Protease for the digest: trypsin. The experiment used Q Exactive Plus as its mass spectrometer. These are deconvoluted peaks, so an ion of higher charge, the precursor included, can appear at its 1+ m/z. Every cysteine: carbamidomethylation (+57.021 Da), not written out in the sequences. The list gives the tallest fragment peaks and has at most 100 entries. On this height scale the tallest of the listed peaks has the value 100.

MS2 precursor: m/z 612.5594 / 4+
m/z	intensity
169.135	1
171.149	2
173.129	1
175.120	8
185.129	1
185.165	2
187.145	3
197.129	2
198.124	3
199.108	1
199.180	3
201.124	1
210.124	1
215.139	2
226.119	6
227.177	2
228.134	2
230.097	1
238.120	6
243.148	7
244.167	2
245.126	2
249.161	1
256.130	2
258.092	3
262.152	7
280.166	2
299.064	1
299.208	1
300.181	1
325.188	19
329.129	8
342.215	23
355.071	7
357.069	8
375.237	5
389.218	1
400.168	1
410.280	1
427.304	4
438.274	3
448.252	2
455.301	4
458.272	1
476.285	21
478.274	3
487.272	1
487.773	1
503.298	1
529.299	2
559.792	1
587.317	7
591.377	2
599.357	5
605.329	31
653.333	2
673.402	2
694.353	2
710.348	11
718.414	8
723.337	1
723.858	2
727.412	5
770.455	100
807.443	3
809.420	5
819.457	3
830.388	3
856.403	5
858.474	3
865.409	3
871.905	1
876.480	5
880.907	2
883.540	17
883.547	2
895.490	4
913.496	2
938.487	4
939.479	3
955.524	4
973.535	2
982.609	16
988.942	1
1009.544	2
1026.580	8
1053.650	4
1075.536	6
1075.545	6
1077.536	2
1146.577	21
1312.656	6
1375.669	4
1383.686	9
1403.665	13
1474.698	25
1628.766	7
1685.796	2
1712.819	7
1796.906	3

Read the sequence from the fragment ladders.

The precursor ion at m/z 612.5594 carries charge 4+, so its neutral mass is 2446.208 Da.

Starting from water plus a proton (19.018), the y series reads from the C-terminus:
y1 175.120: +156.102 = R
y2 262.152: +87.032 = S
y3 375.237: +113.085 = L/I
y4 476.285: +101.048 = T
y5 605.329: +129.044 = E
y6 718.414: +113.085 = L/I
y7 819.457: +101.043 = T
y8 876.480: +57.023 = G
y9 973.535: +97.055 = P
Last y ion to MH+: 1473.68 = residues left unassigned

From a start of one proton (1.007), the b ions read from the N-terminal end:
b2 227.177: +226.170 = a gap consistent with L/I + L/I
b4 478.274: +251.097 = maybe H + N; order not shown
b6 694.353: +216.079 = maybe D + T, or E + S; order not shown
b7 807.443: +113.090 = L/I
b8 938.487: +131.044 = M
b9 1075.536: +137.049 = H
b10 1146.577: +71.041 = A
b12 1403.665: +257.088 = maybe C(+57.02) + P, or E + Q; order not shown
b13 1474.698: +71.033 = A
b15 1628.766: +154.068 = maybe G + P; order not shown

That gives [226.170][251.097][216.079]LMHA[257.088]APGTLETLSR; these steps do not settle the rest. I and L are not distinguished.

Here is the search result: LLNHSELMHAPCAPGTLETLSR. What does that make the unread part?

Gap 226.170 -> LL (226.168)
Gap 251.097 -> NH (251.102)
Gap 216.079 -> SE (216.075)
Gap 257.088 -> PC(+57.02) (257.083)
The whole peptide comes to 2446.210 Da, against 2446.208 measured.

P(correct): 99%
Assignments: y1+ +R = 175.120 | y2+ +S = 262.152 | y3+ +L = 375.237 | y4+ +T = 476.285 | y5+ +E = 605.329 | y6+ +L = 718.414 | y7+ +T = 819.457 | y8+ +G = 876.480 | y9+ +P = 973.535 | y9++ = 487.272 | b2+ +LL = 227.177 | b4+ +NH = 478.274 | b6+ +SE = 694.353 | b7+ +L = 807.443 | b8+ +M = 938.487 | b9+ +H = 1075.536 | b10+ +A = 1146.577 | b12+ +PC = 1403.665 | b13+ +A = 1474.698 | b15+ +PG = 1628.766 | b16++ +T = 865.409 | y2-NH3+ = 245.126 | y4-H2O+ = 458.272 | y5-H2O+ = 587.317 | y8-H2O+ = 858.474 | y9-H2O+ = 955.524 | b16-H2O++ = 856.403 | a2+ = 199.180 | a12+ = 1375.669 | internal APG = 226.119 | internal PGT-H2O = 238.120 | internal PGT = 256.130 | internal APC = 329.129 | internal APCA = 400.168 | y9++ iso1 = 487.773